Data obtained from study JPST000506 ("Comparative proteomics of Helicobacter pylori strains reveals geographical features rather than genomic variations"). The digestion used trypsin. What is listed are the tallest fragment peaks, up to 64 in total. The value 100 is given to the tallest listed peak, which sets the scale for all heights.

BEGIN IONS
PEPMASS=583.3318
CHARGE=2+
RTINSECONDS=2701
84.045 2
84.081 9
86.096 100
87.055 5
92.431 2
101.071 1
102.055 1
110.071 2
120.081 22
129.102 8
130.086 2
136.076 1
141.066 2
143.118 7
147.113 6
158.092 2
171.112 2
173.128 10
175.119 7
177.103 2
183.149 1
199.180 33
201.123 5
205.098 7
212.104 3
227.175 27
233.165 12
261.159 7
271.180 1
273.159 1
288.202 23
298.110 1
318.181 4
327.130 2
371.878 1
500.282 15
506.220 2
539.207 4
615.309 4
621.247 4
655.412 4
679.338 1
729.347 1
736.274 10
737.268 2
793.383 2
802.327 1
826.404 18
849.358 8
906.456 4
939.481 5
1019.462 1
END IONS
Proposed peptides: {"IILPNDPDLR": "99%"}
Calculated monoisotopic mass: 1164.6503 Da
Backbone bonds with an ion: 7 of 9
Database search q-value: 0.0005
Precursor neutral mass: 1164.649 Da
Fragment assignments:
86.096: L/I immonium
199.180: a2
227.175: b2
288.202: y2
826.404: y7
500.282: y4
175.119: y1
87.055: N immonium
939.481: y8
539.207: internal PNDPD
615.309: y5
212.104: internal PN
158.092: y1-NH3
327.130: internal PND
729.347: y6
271.180: y2-NH3